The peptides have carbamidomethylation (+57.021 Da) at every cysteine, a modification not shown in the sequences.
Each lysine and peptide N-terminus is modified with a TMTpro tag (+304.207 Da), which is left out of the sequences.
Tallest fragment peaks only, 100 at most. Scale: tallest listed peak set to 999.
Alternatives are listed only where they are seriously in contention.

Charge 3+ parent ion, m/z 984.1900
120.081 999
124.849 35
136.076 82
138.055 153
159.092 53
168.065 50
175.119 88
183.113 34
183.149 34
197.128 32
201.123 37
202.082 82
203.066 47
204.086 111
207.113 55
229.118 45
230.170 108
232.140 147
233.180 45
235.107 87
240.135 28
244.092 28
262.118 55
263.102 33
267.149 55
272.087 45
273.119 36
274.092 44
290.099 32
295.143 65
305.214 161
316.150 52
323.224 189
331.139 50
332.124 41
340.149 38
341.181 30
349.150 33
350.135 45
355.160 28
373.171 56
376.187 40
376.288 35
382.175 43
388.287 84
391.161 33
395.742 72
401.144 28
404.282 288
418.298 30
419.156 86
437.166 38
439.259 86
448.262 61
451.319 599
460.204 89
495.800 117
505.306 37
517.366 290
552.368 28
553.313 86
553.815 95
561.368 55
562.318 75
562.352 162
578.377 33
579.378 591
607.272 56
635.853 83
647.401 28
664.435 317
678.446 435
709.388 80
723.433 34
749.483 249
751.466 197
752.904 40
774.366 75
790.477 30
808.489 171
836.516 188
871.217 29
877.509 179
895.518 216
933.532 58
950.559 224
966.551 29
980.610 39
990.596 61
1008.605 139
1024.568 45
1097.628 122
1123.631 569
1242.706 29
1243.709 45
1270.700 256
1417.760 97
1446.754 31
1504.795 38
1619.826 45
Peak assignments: y(1) = 451.319, y(2) = 579.378, y(3) = 678.446, y(4) = 749.483, y(5) = 836.516, y(6) = 950.559, y(7) = 1097.628, y(10) = 1446.754, b(1) = 404.282, b(2) = 517.366, b(3) = 664.435, b(4) = 751.466, b(5) = 808.489, b(6) = 895.518, b(7) = 1008.605, b(8) = 1123.631, b(9) = 1270.700, b(10) = 1417.760, b(11) = 1504.795, b(12) = 1619.826, y(2)-H2O = 561.368, y(2)-NH3 = 562.352, y(6)-NH3 = 933.532, b(5)-H2O = 790.477, b(6)-H2O = 877.509, b(7)-H2O = 990.596, a(1) = 376.288, a(7) = 980.610, a(9) = 1242.706, int(SL-H2O) = 183.113, int(SL) = 201.123, int(NS) = 202.082, int(SD) = 203.066, int(FS-CO) = 207.113, int(LD) = 229.118, int(FS) = 235.107, int(FN) = 262.118, int(DF) = 263.102, int(FF-CO) = 267.149, int(SDS-H2O) = 272.087, int(NSA) = 273.119, int(SDS) = 290.099, int(FF) = 295.143, int(SLD) = 316.150, int(FNS-H2O) = 331.139, int(FSD-H2O) = 332.124, int(FNS) = 349.150, int(FSD) = 350.135, int(GSLD) = 373.171, int(LDF) = 376.187, int(FFS) = 382.175, int(FSDS) = 437.166, immonium F = 120.081, cleaved tag = 305.214, a(9) isotope = 1243.709
Top hit: VIFSGSLDFFSDSFFNSAVQK
Assignment confidence: 99%
PTMs: only the fixed ones | Share of listed intensity explained: 74% | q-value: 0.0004 | Protein: Dolichyl-diphosphooligosaccharide--protein glycosyltransferase 48 kDa subunit (DDOST, P39656) | Position in protein: 255-275 | Order not shown by the fragments: S13-F14

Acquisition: Sample from Homo sapiens. Proteins were cut into peptides with trypsin. These are HCD spectra acquired on Orbitrap Exploris 480.